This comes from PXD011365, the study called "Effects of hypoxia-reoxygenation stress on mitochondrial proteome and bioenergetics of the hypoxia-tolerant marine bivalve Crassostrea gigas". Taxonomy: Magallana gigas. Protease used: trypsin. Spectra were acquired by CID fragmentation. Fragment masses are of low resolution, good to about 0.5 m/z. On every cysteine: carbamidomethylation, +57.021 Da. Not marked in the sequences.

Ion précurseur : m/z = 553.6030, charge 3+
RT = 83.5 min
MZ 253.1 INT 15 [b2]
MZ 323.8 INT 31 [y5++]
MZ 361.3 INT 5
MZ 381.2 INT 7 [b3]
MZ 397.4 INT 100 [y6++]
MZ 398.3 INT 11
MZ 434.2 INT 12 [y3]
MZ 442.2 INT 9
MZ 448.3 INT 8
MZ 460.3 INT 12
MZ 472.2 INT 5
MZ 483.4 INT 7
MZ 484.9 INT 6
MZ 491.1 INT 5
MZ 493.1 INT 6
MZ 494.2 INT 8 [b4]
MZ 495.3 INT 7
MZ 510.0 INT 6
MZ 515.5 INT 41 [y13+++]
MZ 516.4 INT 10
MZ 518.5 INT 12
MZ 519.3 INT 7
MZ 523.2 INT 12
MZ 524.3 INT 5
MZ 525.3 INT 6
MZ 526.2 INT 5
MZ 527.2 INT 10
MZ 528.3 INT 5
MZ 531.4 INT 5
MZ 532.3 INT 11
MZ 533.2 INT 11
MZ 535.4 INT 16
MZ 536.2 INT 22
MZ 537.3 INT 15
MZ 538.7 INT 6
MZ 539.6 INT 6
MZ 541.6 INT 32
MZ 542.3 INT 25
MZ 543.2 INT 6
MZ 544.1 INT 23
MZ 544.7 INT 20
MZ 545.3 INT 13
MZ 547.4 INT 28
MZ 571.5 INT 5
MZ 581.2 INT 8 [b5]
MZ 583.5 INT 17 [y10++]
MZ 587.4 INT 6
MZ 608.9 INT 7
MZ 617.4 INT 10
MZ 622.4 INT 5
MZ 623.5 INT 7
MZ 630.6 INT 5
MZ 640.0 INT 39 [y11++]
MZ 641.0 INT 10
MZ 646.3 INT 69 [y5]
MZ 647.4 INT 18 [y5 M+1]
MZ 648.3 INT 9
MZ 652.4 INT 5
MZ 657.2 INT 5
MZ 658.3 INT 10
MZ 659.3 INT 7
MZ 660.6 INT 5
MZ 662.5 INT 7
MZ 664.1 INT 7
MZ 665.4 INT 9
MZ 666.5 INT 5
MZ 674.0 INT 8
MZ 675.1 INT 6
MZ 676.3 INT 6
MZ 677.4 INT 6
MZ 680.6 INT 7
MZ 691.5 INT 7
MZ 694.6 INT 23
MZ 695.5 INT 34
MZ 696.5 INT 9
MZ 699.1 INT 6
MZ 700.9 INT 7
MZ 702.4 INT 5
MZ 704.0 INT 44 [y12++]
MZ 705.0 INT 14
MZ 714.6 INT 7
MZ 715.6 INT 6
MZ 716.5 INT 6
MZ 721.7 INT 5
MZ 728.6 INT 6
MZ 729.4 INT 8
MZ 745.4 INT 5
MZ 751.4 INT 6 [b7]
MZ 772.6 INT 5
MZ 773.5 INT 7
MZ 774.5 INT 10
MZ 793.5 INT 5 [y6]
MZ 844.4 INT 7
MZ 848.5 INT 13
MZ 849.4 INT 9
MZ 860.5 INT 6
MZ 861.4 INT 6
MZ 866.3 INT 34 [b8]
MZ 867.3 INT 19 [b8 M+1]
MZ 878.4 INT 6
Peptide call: DHQISLGDFPDMKR (0.99)
Calculated monoisotopic mass: 1657.7882 Da | Matched intensity: 38% | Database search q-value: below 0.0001 | From protein: EH domain-containing protein 1 (CGI_10005813, K1PWB9) | Organism: Magallana gigas | Order not shown by the fragments: L6-G7, P10-D11, M12-R14